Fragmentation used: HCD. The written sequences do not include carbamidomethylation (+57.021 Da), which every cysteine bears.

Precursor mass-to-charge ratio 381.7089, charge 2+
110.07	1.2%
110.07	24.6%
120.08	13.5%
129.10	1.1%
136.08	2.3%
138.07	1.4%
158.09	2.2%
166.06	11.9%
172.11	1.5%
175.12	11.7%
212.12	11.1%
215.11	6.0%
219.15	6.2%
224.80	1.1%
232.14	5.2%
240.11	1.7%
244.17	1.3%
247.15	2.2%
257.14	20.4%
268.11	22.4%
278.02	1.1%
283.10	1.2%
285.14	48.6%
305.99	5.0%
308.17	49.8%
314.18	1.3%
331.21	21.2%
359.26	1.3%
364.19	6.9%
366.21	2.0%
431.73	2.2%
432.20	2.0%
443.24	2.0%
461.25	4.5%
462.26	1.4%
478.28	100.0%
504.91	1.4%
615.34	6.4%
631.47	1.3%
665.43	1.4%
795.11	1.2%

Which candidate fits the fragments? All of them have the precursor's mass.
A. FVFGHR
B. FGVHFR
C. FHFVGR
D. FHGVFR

C, which is FHFVGR. Matched b and y ions: 4 for A, 3 for B, 7 for C and 5 for D.

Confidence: secure
Assigned peaks: 175.12 = y_1 | 232.14 = y_2 | 331.21 = y_3 | 478.28 = y_4 | 615.34 = y_5 | 308.17 = y_5++ | 285.14 = b_2 | 158.09 = y_1-NH3 | 215.11 = y_2-NH3 | 314.18 = y_3-NH3 | 461.25 = y_4-NH3 | 257.14 = a_2 | 219.15 = int(FV-CO) | 247.15 = int(FV) | 110.07 = Imm-H | 120.08 = Imm-F